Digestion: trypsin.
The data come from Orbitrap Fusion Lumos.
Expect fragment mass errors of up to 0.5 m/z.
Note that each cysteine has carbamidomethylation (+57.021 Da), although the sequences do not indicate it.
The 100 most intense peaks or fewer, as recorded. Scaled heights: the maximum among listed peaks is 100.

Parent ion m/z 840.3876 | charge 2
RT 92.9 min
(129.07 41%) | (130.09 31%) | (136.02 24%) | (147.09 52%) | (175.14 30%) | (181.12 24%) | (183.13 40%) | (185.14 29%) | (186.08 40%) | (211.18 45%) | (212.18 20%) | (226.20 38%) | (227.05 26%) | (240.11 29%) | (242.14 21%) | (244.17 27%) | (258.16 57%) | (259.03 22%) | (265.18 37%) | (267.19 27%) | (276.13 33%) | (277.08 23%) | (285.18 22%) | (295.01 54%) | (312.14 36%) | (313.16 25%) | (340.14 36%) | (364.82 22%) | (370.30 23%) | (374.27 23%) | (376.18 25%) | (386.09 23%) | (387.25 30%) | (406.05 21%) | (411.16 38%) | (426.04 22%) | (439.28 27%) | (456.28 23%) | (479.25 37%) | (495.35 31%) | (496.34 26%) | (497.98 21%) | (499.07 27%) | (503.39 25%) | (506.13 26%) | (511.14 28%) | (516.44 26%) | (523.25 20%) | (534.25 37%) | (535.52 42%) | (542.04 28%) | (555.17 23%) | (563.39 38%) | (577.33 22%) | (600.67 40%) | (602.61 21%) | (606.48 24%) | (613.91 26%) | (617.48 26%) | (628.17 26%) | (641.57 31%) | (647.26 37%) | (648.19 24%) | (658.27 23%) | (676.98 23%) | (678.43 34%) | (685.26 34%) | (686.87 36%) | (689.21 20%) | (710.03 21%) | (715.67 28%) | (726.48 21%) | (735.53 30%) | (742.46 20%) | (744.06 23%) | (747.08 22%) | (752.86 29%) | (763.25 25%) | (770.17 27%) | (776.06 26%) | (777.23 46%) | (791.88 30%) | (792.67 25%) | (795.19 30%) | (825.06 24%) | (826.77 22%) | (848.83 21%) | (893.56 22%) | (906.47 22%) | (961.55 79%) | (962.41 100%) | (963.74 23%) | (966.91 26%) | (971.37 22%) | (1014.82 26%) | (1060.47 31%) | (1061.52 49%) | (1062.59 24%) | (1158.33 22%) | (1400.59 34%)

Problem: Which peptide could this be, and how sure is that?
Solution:
#1 IPS(+79.97)QNVGQELEEEK: confident

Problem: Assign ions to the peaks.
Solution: 129.07: y1-H2O, 147.09: y1, 183.13: a2, 211.18: b2, 276.13: y2, 506.13: b4, 534.25: y4, 647.26: y5, 678.43: b7-H3PO4, 735.53: y12++, 791.88: p-H3PO4++, 961.55: y8, 1060.47: y9

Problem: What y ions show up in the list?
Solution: y1, y2, y4, y5, y8, y9 and y12.

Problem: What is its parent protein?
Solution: Serine/threonine-protein kinase AKL1 (AKL1, P38080), residues 405 to 418.

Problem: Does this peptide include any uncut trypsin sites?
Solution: No missed cleavages.